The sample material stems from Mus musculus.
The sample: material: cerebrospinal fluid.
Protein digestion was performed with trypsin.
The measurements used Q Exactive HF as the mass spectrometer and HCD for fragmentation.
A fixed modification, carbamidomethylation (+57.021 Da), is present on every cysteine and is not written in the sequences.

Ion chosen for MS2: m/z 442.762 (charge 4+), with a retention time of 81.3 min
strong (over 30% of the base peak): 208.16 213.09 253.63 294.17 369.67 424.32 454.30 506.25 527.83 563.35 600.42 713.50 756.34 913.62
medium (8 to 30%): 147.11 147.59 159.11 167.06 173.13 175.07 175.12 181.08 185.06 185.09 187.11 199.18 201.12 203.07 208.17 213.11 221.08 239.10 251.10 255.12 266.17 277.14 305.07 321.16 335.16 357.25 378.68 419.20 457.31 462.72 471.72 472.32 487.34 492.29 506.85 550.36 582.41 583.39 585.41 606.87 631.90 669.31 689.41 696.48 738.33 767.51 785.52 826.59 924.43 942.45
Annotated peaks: y1 +K at 147.11, y4 +RLA at 487.34, y5 +L at 600.42, y6 +L at 713.50, y6^2 at 357.25, y7 +L at 826.59, y8 +S at 913.62, y8^2 at 457.31, y9^2 +V at 506.85, y10^2 +S at 550.36, y11^2 +Y at 631.90, y12^2 +D at 689.41, y13^3 +P at 492.29, b2 +RH at 294.17, b2^2 at 147.59, b4 +PD at 506.25, b4^2 at 253.63, b5 +Y at 669.31, b5^2 at 335.16, b6 +S at 756.34, b6^2 at 378.68, b8 +VS at 942.45, b8^2 at 471.72, y2-NH3 at 201.12, y5-NH3 at 583.39, y6-NH3 at 696.48, b2-NH3 at 277.14, b3-H2O^2 at 187.11, b6-H2O at 738.33, b6-H2O^2 at 369.67, b7-H2O^2 at 419.20, b8-H2O at 924.43, b8-H2O^2 at 462.72, a2 at 266.17, int PD-CO at 185.09, int PD at 213.09, int YS at 251.10
Potential peptides: {"RHPDYSVSLLLRLAK": 0.99}
Elemental formula: C80H134N24O21
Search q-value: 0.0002
Species: Mus musculus
Order not shown by the fragments: R1-H2, R12-A14